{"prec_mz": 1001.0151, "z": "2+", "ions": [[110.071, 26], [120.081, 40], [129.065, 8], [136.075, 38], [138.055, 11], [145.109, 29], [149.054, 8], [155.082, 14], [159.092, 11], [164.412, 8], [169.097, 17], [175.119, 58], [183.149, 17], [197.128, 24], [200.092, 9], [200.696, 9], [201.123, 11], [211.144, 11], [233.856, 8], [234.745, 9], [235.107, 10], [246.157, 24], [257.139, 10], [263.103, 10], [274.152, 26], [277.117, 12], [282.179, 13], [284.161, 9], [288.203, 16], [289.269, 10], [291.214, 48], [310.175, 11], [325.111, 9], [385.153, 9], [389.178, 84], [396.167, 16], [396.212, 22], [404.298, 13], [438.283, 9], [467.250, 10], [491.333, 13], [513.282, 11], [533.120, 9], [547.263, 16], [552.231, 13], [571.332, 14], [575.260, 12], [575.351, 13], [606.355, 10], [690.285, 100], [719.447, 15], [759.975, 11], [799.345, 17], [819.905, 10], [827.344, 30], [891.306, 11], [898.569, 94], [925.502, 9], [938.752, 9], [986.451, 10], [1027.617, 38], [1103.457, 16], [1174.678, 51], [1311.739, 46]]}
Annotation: {"175.119": "y_1", "288.203": "y_2", "575.351": "y_5", "898.569": "y_8", "1027.617": "y_9", "1174.678": "y_10", "1311.739": "y_11", "274.152": "b_1", "389.178": "b_2", "575.260": "b_3", "690.285": "b_4", "827.344": "b_5", "1103.457": "b_7", "552.231": "b_7++", "246.157": "a_1", "547.263": "a_3", "799.345": "a_5", "183.149": "internal-PL-CO", "201.123": "internal-LS", "211.144": "internal-PL", "277.117": "internal-FE", "110.071": "immonium H", "120.081": "immonium F", "159.092": "immonium W", "145.109": "tag ion"}
Top hit: (+144.10)-EDWDHFEPLLSSLLR (confidence 99%)
Modifications: an iTRAQ 4-plex tag on the N-terminus; Formula: C89[13C]3H137N22[15N]O27; Precursor mass error: +1.6 ppm; Intensity explained: 62%; Bond coverage: 10 of 14; Source protein: Pyruvate dehydrogenase phosphatase regulatory subunit, mitochondrial (Pdpr, Q7TSQ8); Location: 326-340; Organism: Mus musculus; Observed mass: 2000.016 Da; Order taken from the database: P8-L10, S11-L13

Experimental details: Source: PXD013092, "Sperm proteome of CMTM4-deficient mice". Sample from Mus musculus. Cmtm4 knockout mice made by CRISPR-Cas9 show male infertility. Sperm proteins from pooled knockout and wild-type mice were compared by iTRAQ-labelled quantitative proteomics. Sample details: material: sperm; itraq mix: Cmtm4 knockout and wild type. enzyme=trypsin. MS/MS acquired on Q Exactive.